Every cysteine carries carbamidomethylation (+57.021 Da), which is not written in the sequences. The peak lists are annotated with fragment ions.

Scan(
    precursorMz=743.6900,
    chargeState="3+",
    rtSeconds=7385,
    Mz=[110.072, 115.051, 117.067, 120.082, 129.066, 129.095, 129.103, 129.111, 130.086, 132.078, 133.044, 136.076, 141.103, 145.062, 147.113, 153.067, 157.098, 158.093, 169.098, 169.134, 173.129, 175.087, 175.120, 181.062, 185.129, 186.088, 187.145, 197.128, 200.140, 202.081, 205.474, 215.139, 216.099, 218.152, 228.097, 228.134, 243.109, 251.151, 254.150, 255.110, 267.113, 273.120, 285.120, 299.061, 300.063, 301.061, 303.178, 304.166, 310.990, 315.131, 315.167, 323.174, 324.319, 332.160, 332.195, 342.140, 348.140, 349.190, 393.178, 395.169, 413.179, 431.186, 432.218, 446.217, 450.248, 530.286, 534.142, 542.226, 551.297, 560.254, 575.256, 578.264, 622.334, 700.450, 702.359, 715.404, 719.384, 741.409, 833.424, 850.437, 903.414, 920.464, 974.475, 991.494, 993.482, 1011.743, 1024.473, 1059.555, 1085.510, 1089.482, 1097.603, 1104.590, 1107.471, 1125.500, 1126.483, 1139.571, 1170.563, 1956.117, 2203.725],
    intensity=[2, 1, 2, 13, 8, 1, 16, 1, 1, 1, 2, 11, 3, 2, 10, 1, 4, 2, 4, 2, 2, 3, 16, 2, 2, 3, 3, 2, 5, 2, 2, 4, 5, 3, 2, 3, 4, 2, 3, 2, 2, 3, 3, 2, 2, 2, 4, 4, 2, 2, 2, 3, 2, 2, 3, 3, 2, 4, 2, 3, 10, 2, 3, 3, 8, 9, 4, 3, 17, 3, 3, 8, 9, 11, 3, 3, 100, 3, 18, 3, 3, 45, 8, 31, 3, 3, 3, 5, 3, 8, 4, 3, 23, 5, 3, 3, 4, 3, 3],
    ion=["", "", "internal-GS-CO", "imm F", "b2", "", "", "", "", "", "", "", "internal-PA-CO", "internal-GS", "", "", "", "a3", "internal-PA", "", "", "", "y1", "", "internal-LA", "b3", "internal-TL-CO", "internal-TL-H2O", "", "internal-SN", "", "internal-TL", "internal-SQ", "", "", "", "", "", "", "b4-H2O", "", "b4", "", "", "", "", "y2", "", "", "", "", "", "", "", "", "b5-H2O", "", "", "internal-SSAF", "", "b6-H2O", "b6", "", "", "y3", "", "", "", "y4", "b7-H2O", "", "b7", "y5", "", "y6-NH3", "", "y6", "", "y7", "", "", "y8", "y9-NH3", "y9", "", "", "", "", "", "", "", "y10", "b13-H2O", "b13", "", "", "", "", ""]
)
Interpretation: GAGSSAFSQSSGTLASNPATFQR 0.99
PTMs: none
Calculated mass: 2228.0458 Da
Share of listed intensity explained: 63%
Bonds covered: 15 of 22
Protein match: Decreased expression in renal and prostate cancer protein (DERPC, P0CG12)
Location: 365-387
Protein's organism: Homo sapiens
Precursor neutral mass: 2228.048 Da
Order not shown by the fragments: G1-A2, S5-A6, S8-T13

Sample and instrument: The sample comes from Homo sapiens. Recorded for this sample: strain: HEK293T; material: cells; method: Q Exactive, data-dependent MS/MS. Digest: trypsin. Fragmentation: HCD.